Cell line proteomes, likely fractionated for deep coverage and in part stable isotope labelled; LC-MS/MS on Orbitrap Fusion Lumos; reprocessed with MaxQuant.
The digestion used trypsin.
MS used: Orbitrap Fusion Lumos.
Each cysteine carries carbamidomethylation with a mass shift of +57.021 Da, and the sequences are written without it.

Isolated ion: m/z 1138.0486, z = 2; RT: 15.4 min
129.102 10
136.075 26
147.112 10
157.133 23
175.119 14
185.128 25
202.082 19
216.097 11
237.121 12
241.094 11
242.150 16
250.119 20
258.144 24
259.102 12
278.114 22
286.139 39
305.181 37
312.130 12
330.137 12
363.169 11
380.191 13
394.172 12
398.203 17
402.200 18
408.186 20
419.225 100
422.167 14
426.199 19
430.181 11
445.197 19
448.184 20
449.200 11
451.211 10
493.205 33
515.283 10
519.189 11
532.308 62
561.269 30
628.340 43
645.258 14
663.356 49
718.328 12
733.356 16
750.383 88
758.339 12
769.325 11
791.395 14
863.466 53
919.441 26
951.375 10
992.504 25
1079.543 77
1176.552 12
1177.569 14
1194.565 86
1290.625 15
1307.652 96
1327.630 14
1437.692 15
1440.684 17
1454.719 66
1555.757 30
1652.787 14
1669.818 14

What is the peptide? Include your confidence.
IAGSNYNTFLDSELSMLNGTK
Confidence: very strong, 99%

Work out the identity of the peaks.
{"129.102": "y1-H2O", "136.075": "immonium Y", "147.112": "y1", "157.133": "a2", "185.128": "b2", "202.082": "int(SN)", "216.097": "int(NT)", "241.094": "int(GSN-H2O)", "242.150": "b3", "250.119": "int(NY-CO)", "259.102": "int(GSN)", "278.114": "int(NY)", "305.181": "y3", "363.169": "int(NTF)", "402.200": "y4-NH3", "419.225": "y4", "422.167": "int(GSNY)", "426.199": "b5-NH3", "493.205": "int(NYNT)", "515.283": "y5-NH3", "532.308": "y5", "663.356": "y6", "733.356": "y7-NH3", "750.383": "y7", "863.466": "y8", "992.504": "y9", "1079.543": "y10", "1176.552": "y11-H2O", "1194.565": "y11", "1290.625": "y12-NH3", "1307.652": "y12", "1437.692": "y13-NH3", "1454.719": "y13", "1555.757": "y14", "1652.787": "y15-NH3", "1669.818": "y15"}

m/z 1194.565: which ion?
Assignment for m/z 1194.565: y11, i.e. the last 11 residues (DSELSMLNGTK), charge 1+.

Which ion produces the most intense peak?
m/z 419.225 is y4: the last 4 residues (NGTK), charge 1+.

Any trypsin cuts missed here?
No, none.

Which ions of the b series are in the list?
b2 and b3.